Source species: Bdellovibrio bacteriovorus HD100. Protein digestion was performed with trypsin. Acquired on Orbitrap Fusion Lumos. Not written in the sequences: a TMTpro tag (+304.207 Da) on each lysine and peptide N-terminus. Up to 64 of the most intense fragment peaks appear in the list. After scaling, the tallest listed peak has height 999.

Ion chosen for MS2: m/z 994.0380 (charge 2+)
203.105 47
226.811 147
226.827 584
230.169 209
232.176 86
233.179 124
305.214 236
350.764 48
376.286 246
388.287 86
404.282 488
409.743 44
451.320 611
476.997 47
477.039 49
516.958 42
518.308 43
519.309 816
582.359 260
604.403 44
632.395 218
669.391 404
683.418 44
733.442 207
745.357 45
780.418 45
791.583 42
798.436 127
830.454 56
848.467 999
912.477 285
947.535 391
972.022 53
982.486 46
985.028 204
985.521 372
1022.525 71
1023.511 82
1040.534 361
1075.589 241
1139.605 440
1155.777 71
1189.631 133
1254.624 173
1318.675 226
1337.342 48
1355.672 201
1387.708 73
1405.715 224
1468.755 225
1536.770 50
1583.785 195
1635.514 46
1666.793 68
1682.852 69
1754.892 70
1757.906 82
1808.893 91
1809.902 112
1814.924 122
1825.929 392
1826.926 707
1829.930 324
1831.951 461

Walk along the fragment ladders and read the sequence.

With m/z 994.0380 and charge 2+, the precursor has a neutral mass of 1986.061 Da.

y-ion ladder, read starting at the C-terminus, from H2O plus a proton (19.018):
y1 451.320: +432.302 = K(+304.21)
y2 582.359: +131.039 = M
y3 669.391: +87.032 = S
y4 798.436: +129.045 = E
y5 912.477: +114.041 = N
y6 1040.534: +128.057 = Q
y7 1139.605: +99.071 = V
y8 1254.624: +115.019 = D
y9 1355.672: +101.048 = T
y10 1468.755: +113.083 = L/I
y11 1583.785: +115.030 = D
From the final y ion to the whole peptide (MH+): 403.28 = V with the terminal +304.21

b series read N-terminus first; origin at a proton (1.007):
b1 404.282: +403.275 = V with the terminal +304.21
b2 519.309: +115.027 = D
b3 632.395: +113.086 = L/I
b4 733.442: +101.047 = T
b5 848.467: +115.025 = D
b6 947.535: +99.068 = V
b7 1075.589: +128.054 = Q
b8 1189.631: +114.042 = N
b9 1318.675: +129.044 = E
b10 1405.715: +87.040 = S
b11 1536.770: +131.055 = M
How far from the last b ion to MH+ minus water? 432.29 = K(+304.21)

This spectrum was matched to VDLTDVQNESMK, which has a computed mass of 1986.059 Da. Note that the steps do not separate L from I.

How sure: 99%
Ions assigned: b5 (848.467) | b2 (519.309) | y1 (451.320) | b1 (404.282) | y7 (1139.605) | y3 (669.391) | b6 (947.535) | prec-NH3^2 (985.521) | y6 (1040.534) | y5 (912.477) | y2 (582.359) | a1 (376.286) | b7 (1075.589) | intact tag (305.214) | b9 (1318.675) | y10 (1468.755) | b10 (1405.715) | b3 (632.395) | b4 (733.442) | prec-H2O^2 (985.028) | y9 (1355.672) | y11 (1583.785) | y8 (1254.624) | b8 (1189.631) | y4 (798.436) | y6-NH3 (1023.511) | b10-H2O (1387.708) | y6-H2O (1022.525) | b5-H2O (830.454) | b11 (1536.770) | y4-H2O (780.418) | a3 (604.403)